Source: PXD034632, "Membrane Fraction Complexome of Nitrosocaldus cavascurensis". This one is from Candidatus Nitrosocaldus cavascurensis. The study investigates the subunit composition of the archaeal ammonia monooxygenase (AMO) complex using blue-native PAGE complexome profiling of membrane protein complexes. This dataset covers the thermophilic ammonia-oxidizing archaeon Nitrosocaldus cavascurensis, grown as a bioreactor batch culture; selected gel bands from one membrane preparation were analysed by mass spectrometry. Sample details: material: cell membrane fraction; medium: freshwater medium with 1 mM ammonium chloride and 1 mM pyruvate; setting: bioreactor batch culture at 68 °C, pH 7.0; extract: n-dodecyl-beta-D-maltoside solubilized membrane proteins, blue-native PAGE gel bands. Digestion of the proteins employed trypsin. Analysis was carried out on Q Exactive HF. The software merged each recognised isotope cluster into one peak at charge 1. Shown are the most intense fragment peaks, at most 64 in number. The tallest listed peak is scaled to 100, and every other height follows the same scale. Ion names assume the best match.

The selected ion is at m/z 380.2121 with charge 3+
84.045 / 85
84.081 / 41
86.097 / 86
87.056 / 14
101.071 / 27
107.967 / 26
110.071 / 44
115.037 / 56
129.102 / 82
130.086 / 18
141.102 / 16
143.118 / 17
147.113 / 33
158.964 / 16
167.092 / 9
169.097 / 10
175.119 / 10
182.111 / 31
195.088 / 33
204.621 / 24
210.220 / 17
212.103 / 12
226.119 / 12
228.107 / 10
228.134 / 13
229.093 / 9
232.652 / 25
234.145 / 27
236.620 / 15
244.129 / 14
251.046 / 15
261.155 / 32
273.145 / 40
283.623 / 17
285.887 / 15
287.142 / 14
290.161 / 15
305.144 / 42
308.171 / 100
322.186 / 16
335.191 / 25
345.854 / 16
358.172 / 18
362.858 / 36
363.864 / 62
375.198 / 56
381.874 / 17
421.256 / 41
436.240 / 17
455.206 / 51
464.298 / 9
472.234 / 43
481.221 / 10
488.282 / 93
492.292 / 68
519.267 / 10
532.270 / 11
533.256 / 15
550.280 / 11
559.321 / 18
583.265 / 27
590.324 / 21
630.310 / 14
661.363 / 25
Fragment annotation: {"147.113": "y1", "234.145": "y2", "335.191": "y3", "436.240": "y4", "550.280": "y5", "308.171": "b3", "421.256": "b4", "492.292": "b5", "129.102": "y1-18", "130.086": "y1-17", "532.270": "y5-18", "533.256": "y5-17", "630.310": "y6-17", "290.161": "b3-18", "143.118": "a2", "464.298": "a5", "322.186": "int(HLA)", "84.081": "immonium K-17", "86.097": "immonium L/I", "87.056": "immonium N", "110.071": "immonium H"}
Peptide call: AVHLAPNTTSK - 99%
PTMs: none | Molecular formula: C49H83N15O16 | Theoretical neutral mass: 1137.6142 Da | Precursor mass error: +0.2 ppm | Share of listed intensity explained: 38% | Bonds covered: 8 of 10 | Precursor neutral mass: 1137.614 Da | Order not shown by the fragments: A1-H3